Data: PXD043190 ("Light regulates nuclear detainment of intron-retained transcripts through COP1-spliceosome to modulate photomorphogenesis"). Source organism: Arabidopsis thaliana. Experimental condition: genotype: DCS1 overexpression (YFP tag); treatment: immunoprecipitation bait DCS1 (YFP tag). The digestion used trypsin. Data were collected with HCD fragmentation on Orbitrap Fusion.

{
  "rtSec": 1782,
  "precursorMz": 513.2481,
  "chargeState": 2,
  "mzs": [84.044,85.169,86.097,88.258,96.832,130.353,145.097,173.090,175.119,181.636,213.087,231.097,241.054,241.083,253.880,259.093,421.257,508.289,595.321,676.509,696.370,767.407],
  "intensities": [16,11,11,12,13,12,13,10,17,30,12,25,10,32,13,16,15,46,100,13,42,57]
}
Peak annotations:
* 84.044 = immonium E-H2O
* 175.119 = y1
* 231.097 = a2
* 241.083 = b2-H2O
* 259.093 = b2
* 421.257 = y3
* 508.289 = y4
* 595.321 = y5
* 696.370 = y6
* 767.407 = y7
Candidates, best first:
- EEATSSFVR (very high, 99%)
PTMs: none
Calculated monoisotopic mass: 1024.4825 Da
Explained intensity: 69%
Cleavages seen: 6 of 8
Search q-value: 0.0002
Observed mass: 1024.482 Da
Specificity: one end was not made by the enzyme
Residues whose order the peaks leave open: F7-V8